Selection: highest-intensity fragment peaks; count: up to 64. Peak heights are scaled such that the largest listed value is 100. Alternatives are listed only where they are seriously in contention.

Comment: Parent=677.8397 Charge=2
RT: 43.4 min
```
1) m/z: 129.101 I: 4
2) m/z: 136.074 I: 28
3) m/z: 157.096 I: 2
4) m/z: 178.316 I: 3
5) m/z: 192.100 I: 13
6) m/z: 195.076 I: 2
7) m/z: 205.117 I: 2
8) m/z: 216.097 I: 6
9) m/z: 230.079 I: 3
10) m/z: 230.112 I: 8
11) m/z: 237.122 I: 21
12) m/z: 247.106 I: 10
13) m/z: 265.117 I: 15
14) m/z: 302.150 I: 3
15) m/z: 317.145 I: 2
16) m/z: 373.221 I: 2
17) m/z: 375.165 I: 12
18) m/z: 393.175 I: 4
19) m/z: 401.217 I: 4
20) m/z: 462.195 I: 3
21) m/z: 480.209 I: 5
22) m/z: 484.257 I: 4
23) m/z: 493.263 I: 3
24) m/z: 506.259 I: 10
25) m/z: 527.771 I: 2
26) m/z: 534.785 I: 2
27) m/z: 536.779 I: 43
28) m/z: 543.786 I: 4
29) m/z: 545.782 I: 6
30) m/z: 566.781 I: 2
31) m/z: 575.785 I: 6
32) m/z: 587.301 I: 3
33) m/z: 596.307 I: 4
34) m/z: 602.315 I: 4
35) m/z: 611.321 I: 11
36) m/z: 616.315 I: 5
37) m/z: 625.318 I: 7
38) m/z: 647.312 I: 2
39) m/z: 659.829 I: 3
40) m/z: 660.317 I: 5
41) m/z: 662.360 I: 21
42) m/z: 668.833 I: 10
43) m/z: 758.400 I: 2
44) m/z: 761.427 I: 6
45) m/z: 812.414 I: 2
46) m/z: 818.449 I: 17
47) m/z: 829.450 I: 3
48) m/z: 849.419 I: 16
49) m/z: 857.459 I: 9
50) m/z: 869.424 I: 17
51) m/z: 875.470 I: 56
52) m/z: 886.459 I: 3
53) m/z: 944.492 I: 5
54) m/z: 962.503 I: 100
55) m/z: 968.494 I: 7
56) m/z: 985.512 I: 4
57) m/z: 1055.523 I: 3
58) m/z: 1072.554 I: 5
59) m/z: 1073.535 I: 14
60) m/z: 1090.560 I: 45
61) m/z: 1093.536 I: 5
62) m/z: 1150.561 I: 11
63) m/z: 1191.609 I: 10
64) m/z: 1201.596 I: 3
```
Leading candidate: YTQSGGVRPFGVS - near certain
Modifications: none
Elemental formula: C60H91N17O19
Monoisotopic mass: 1353.6677 Da
Precursor mass error: -2.1 ppm
Cleavages seen: 11 of 12
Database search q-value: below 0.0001
Matched peaks:
```
1) m/z: 129.101 I: 4 label: internal GV-CO
2) m/z: 136.074 I: 28 label: immonium Y
3) m/z: 157.096 I: 2 label: internal GV
4) m/z: 178.316 I: 3 label: n/a
5) m/z: 192.100 I: 13 label: n/a
6) m/z: 195.076 I: 2 label: n/a
7) m/z: 205.117 I: 2 label: y2
8) m/z: 216.097 I: 6 label: internal QS
9) m/z: 230.079 I: 3 label: n/a
10) m/z: 230.112 I: 8 label: internal TQ
11) m/z: 237.122 I: 21 label: a2
12) m/z: 247.106 I: 10 label: b2-H2O
13) m/z: 265.117 I: 15 label: b2
14) m/z: 302.150 I: 3 label: internal PFG
15) m/z: 317.145 I: 2 label: internal TQS
16) m/z: 373.221 I: 2 label: n/a
17) m/z: 375.165 I: 12 label: b3-H2O
18) m/z: 393.175 I: 4 label: b3
19) m/z: 401.217 I: 4 label: y8-NH3++
20) m/z: 462.195 I: 3 label: b4-H2O
21) m/z: 480.209 I: 5 label: b4
22) m/z: 484.257 I: 4 label: n/a
23) m/z: 493.263 I: 3 label: n/a
24) m/z: 506.259 I: 10 label: y5
25) m/z: 527.771 I: 2 label: n/a
26) m/z: 534.785 I: 2 label: n/a
27) m/z: 536.779 I: 43 label: y11-H2O++
28) m/z: 543.786 I: 4 label: n/a
29) m/z: 545.782 I: 6 label: y11++
30) m/z: 566.781 I: 2 label: b11-H2O++
31) m/z: 575.785 I: 6 label: b11++
32) m/z: 587.301 I: 3 label: y12-H2O++
33) m/z: 596.307 I: 4 label: y12++
34) m/z: 602.315 I: 4 label: n/a
35) m/z: 611.321 I: 11 label: n/a
36) m/z: 616.315 I: 5 label: b12-H2O++
37) m/z: 625.318 I: 7 label: b12++
38) m/z: 647.312 I: 2 label: n/a
39) m/z: 659.829 I: 3 label: n/a
40) m/z: 660.317 I: 5 label: n/a
41) m/z: 662.360 I: 21 label: y6
42) m/z: 668.833 I: 10 label: precursor-H2O++
43) m/z: 758.400 I: 2 label: n/a
44) m/z: 761.427 I: 6 label: y7
45) m/z: 812.414 I: 2 label: n/a
46) m/z: 818.449 I: 17 label: y8
47) m/z: 829.450 I: 3 label: n/a
48) m/z: 849.419 I: 16 label: b8
49) m/z: 857.459 I: 9 label: y9-H2O
50) m/z: 869.424 I: 17 label: n/a
51) m/z: 875.470 I: 56 label: y9
52) m/z: 886.459 I: 3 label: n/a
53) m/z: 944.492 I: 5 label: y10-H2O
54) m/z: 962.503 I: 100 label: y10
55) m/z: 968.494 I: 7 label: n/a
56) m/z: 985.512 I: 4 label: n/a
57) m/z: 1055.523 I: 3 label: n/a
58) m/z: 1072.554 I: 5 label: y11-H2O
59) m/z: 1073.535 I: 14 label: y11-NH3
60) m/z: 1090.560 I: 45 label: y11
61) m/z: 1093.536 I: 5 label: b10
62) m/z: 1150.561 I: 11 label: b11
63) m/z: 1191.609 I: 10 label: y12
64) m/z: 1201.596 I: 3 label: n/a
```

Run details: Organisms in this study: Yarrowia lipolytica and Rhodotorula toruloides. Experimental condition: strain: IFO0880; material: cells; method: label-free data-dependent acquisition, Orbitrap Fusion Lumos. Proteolysis was carried out with trypsin. Fragmentation | HCD.